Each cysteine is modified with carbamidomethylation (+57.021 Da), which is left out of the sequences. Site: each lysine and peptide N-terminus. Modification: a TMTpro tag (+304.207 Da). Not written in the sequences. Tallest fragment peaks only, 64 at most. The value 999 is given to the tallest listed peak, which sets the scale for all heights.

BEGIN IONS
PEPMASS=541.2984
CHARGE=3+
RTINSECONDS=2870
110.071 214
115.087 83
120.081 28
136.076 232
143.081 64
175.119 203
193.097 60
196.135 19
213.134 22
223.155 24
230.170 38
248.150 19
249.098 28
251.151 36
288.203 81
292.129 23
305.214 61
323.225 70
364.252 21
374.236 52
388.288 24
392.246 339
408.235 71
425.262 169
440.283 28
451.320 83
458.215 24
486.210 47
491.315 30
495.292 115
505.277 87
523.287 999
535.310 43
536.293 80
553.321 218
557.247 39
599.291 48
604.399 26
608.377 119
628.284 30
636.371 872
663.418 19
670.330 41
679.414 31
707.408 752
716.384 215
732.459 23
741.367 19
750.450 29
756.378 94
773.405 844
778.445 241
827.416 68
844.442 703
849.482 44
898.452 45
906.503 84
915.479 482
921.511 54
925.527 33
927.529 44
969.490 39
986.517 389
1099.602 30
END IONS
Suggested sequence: SMIAAAGYQHIR
Assignment confidence: 0.99
Alternatives: nothing close
Molecular formula: C65[13C]7H117N19[15N]2O19S | Monoisotopic mass: 1620.8731 Da | Matched intensity: 90% | Bonds covered: 11 of 11 | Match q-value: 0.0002 | Order not shown by the fragments: none
Assigned peaks:
110.071 → immonium H
115.087 → internal-AA-CO
136.076 → immonium Y
143.081 → internal-AA
175.119 → y1
213.134 → y3++
223.155 → internal-HI-CO
251.151 → internal-HI
288.203 → y2
292.129 → internal-YQ
305.214 → tag ion
364.252 → a1
392.246 → b1
408.235 → y3-NH3
425.262 → y3
486.210 → internal-GYQH
495.292 → a2
505.277 → b2-H2O
523.287 → b2
535.310 → y4-H2O
536.293 → y4-NH3
553.321 → y4
608.377 → a3
636.371 → b3
679.414 → a4
707.408 → b4
716.384 → y5
750.450 → a5
756.378 → y6-NH3
773.405 → y6
778.445 → b5
827.416 → y7-NH3
844.442 → y7
849.482 → b6
898.452 → y8-NH3
906.503 → b7
915.479 → y8
969.490 → y9-NH3
986.517 → y9
1099.602 → y10

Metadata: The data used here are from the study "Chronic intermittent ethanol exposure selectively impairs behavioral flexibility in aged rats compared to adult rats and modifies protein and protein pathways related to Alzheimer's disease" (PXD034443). The sample comes from Rattus norvegicus. Sample details: material: hippocampus; time: young adult (8 weeks old at start); tmt mix: ethanol gavage and water gavage rats; fraction: 10. Proteolysis was carried out with trypsin. Mass spectrometer: Q Exactive HF.